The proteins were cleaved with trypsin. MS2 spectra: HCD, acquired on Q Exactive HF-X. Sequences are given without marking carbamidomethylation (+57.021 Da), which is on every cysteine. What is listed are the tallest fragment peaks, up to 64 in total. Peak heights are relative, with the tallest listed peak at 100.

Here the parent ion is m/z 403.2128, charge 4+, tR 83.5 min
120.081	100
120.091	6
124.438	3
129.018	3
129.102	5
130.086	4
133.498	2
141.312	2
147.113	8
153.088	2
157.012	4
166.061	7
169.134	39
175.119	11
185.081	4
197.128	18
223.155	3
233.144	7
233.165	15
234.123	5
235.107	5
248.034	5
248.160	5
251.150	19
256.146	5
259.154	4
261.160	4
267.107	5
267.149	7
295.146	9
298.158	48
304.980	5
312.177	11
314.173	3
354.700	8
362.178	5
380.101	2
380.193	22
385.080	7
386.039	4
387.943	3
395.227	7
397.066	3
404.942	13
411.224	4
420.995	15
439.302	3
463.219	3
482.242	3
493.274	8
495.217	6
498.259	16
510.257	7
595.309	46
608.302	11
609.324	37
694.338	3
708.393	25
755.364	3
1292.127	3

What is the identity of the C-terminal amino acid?
Arginine (R).

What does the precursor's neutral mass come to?
That works out to 1608.822 Da: (m/z − 1.00728) × 4.

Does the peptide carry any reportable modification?
Negative.

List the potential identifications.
{"IHELDFFLPWHR": "almost certain"}

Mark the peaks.
120.081 (imm F), 175.119 (y1), 223.155 (a2), 233.165 (int(FL-CO)), 251.150 (b2), 261.160 (int(FL)), 267.107 (int(HE)), 267.149 (int(FF-CO)), 295.146 (int(FF)), 298.158 (y4++), 312.177 (y2), 354.700 (y5++), 362.178 (b3-H2O), 380.193 (b3), 493.274 (b4), 495.217 (int(HELD)), 498.259 (y3), 595.309 (y4), 608.302 (b5), 708.393 (y5), 755.364 (b6)

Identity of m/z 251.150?
The peak at m/z 251.150 is assigned to b2, which represents the first 2 residues (IH), charge 1+.

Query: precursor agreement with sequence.
The theoretical value, m/z 403.2123, yields a relative error of +1.2 ppm.

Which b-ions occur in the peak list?
b2, b3, b4, b5 and b6.

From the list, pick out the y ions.
y1, y2, y3, y4 and y5.